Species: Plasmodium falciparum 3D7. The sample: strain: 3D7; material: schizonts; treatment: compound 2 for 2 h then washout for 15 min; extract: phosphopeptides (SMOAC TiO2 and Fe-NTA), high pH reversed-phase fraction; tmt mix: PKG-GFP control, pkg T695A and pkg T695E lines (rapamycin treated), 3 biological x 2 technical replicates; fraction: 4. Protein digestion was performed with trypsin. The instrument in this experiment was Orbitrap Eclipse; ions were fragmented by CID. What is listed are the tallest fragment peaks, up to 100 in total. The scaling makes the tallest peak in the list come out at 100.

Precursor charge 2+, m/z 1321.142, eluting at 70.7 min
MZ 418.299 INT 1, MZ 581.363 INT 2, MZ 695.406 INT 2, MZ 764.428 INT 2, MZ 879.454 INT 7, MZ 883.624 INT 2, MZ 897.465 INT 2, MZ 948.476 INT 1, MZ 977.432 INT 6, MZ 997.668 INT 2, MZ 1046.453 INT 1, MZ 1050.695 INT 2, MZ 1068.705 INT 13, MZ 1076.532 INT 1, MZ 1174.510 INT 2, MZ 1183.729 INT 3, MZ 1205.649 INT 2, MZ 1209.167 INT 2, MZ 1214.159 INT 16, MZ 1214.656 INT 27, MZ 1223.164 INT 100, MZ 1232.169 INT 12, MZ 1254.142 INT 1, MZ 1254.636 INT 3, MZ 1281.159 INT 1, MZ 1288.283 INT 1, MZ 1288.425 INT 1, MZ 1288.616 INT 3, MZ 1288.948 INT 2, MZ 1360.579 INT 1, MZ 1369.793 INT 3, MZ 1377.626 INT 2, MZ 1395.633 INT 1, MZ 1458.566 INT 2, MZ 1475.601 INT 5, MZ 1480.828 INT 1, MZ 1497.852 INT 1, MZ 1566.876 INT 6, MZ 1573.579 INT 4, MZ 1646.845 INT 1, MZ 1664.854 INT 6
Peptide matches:
* (tmtpro)-LYNS(ph)DS(ph)QGEDANK(tmtpro)K(tmtpro) (very strong, 99%)
Intensity explained: 29%; Cleavages seen: 10 of 13; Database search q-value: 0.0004; Species: Plasmodium falciparum; Residues the ladder does not order: S4-D5, G8-E9
Fragment ions: b1 = 418.299, b2 = 581.363, b3 = 695.406, b4-H3PO4 = 764.428, b5-H3PO4 = 879.454, y2 = 883.624, b5 = 977.432, y3 = 997.668, b6-H3PO4 = 1046.453, y4-H2O = 1050.695, y4 = 1068.705, b7-H3PO4 = 1174.510, y5 = 1183.729, b9-H3PO4 = 1360.579, y7 = 1369.793, b9 = 1458.566, b10-H3PO4 = 1475.601, y8-NH3 = 1480.828, y8 = 1497.852, y9-H3PO4 = 1566.876, b10 = 1573.579, y9-H2O = 1646.845, y9 = 1664.854